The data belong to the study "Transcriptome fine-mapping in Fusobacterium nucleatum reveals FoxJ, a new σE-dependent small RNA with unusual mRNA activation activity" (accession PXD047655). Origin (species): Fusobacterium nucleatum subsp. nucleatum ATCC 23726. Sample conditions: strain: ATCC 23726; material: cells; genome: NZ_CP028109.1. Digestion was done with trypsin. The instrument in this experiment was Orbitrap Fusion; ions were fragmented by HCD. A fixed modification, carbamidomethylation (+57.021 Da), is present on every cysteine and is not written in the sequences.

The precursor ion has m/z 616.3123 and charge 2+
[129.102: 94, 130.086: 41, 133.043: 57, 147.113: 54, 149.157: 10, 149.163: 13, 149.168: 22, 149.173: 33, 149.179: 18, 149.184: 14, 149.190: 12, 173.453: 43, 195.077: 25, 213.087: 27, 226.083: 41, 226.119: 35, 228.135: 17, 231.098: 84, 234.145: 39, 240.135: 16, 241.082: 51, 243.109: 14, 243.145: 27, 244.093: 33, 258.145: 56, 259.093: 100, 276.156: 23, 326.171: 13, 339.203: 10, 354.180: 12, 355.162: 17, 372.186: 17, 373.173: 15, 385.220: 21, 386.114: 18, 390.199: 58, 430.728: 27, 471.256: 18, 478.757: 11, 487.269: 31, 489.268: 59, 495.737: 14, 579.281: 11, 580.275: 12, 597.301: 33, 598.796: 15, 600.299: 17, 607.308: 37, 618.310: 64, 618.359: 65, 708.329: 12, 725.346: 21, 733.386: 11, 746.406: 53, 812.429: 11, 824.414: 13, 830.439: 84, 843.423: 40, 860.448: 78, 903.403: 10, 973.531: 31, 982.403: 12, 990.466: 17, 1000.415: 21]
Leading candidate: EEINKEVNEK (confidence 0.99)
Calculated monoisotopic mass: 1230.6092 Da | Matched intensity: 60%
Ions assigned: 129.102 is y1-H2O; 130.086 is y1-NH3; 147.113 is y1; 226.083 is internal NE-H2O; 228.135 is internal IN; 231.098 is a2; 241.082 is b2-H2O; 243.145 is internal NK; 244.093 is internal NE; 258.145 is y2-H2O; 259.093 is b2; 276.156 is y2; 372.186 is b6++; 373.173 is y3-NH3; 390.199 is y3; 430.728 is y7++; 471.256 is y4-H2O; 478.757 is y8-NH3++; 487.269 is y8++; 489.268 is y4; 600.299 is y5-H2O; 607.308 is precursor-H2O++; 618.310 is y5; 725.346 is b6-H2O; 746.406 is y6; 824.414 is b7-H2O; 843.423 is y7-NH3; 860.448 is y7; 973.531 is y8